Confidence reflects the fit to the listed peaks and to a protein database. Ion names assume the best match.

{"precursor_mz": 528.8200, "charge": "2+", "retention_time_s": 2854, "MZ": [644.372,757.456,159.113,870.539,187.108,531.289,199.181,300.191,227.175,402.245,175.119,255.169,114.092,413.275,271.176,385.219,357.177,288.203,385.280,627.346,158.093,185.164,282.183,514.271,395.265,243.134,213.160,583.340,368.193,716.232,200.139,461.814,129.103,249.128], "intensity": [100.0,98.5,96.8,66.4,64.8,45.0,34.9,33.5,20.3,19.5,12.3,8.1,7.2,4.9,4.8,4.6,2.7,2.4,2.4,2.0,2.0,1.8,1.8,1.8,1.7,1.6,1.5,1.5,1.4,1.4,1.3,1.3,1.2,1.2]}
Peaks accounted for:
175.12,y1
288.20,y2
402.25,y3
531.29,y4
644.37,y5
757.46,y6
870.54,y7
187.11,b2
300.19,b3
413.28,b4
158.09,y1-NH3
271.18,y2-NH3
385.22,y3-NH3
627.35,y5-NH3
282.18,b3-H2O
395.27,b4-H2O
159.11,a2
385.28,a4
185.16,internal VI-CO
199.18,internal IL-CO
213.16,internal VI
227.18,internal IL
243.13,internal LE
357.18,internal LEN
Top hit: SVILLENLR
Certainty: probable, 90%
Chemical formula: C47H85N13O14 | Precursor mass error: -8.0 ppm | Matched intensity: 96% | Observed mass: 1055.625 Da

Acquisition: The sample under study is from Homo sapiens. Ions fragmented via HCD.